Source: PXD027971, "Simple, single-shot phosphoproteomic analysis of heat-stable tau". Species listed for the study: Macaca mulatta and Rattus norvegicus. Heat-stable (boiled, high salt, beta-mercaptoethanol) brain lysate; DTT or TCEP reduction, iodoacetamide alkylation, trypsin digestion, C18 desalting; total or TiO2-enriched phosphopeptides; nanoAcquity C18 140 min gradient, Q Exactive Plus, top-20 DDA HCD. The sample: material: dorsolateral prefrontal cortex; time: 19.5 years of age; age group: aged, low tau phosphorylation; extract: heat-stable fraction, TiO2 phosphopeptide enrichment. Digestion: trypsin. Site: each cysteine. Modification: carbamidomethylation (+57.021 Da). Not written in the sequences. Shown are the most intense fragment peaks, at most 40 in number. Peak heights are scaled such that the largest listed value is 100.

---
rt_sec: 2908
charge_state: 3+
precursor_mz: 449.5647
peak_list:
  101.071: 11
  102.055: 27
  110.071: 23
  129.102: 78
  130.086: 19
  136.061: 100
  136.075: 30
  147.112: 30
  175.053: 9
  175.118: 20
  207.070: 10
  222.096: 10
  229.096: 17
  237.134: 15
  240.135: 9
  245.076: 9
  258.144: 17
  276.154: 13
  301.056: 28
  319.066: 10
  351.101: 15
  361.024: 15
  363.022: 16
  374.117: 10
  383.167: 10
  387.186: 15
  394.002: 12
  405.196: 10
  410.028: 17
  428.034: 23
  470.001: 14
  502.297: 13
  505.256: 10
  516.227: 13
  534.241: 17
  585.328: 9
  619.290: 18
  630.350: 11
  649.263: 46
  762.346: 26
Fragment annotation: 101.07 (Imm-Q), 102.06 (Imm-E), 129.10 (b2++), 130.09 (y1-NH3), 147.11 (y1), 258.14 (y2-H2O), 276.15 (y2), 374.12 (internal DEE), 387.19 (y3-H2O), 405.20 (y3), 516.23 (y4-H2O), 534.24 (y4), 585.33 (b5), 649.26 (y5), 762.35 (y6)
Candidate: KKQAELDEEEK 99%
Formula: C56H95N15O23
Intensity explained: 42%
Cleavages seen: 7 of 10
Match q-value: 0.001